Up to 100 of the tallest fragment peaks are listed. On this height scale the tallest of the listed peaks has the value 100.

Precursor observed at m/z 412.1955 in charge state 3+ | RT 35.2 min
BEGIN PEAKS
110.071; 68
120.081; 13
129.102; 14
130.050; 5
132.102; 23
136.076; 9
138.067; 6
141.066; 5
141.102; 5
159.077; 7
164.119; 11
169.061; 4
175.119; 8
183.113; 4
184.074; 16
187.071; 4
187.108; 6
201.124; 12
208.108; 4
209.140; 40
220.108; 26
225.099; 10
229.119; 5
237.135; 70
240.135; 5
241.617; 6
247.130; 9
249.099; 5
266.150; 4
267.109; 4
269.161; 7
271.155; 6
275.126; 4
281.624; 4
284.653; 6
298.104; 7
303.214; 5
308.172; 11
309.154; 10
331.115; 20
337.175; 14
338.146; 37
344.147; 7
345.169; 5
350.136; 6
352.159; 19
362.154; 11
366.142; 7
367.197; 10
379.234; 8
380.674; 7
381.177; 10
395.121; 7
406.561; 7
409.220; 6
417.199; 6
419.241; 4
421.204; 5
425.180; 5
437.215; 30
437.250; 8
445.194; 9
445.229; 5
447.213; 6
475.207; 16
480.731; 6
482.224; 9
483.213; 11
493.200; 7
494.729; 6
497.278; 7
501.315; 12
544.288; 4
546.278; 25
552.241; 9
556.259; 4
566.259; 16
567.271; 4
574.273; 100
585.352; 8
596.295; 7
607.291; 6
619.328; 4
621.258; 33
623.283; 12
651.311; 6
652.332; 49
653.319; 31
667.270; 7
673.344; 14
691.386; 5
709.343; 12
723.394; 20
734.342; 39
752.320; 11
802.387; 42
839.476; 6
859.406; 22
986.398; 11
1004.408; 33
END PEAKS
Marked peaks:
| m/z | ion |
|---|---|
| 574.273 | b5 |
| 237.135 | b2 |
| 110.071 | immonium H |
| 802.387 | b7 |
| 209.140 | a2 |
| 338.146 | internal HAE |
| 437.215 | b4 |
| 546.278 | a5 |
| 132.102 | y1 |
| 859.406 | b8 |
| 475.207 | internal HAEH |
| 337.175 | b6++ |
| 673.344 | b6 |
| 308.172 | b3 |
| 247.130 | y2 |
| 552.241 | b10++ |
| 409.220 | a4 |
| 494.729 | b9++ |
| 229.119 | y2-H2O |
| 421.204 | b8-H2O++ |
| 556.259 | b5-H2O |
Best match: VHAEHVEGEDL
Estimated probability: 99%
Formula: C52H79N15O20 | Precursor mass error: +1.7 ppm | Intensity explained: 42% | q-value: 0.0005 | From protein: Aspartyl/asparaginyl beta-hydroxylase (ASPH, Q12797) | Residues: 159-169 | Taxon: Homo sapiens | Measured neutral mass: 1233.565 Da | Order not shown by the fragments: V1-H2

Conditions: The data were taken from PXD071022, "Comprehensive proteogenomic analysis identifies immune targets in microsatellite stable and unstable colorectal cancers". The biological material was derived from Homo sapiens. Sample conditions: material: primary tumor tissue (colon); clinical group: colorectal adenocarcinoma; extract: HLA class I peptides (W6/32 immunoprecipitation). The peptides were not produced by a protease digestion step. The mass spectrometer used for acquisition was Orbitrap Ascend.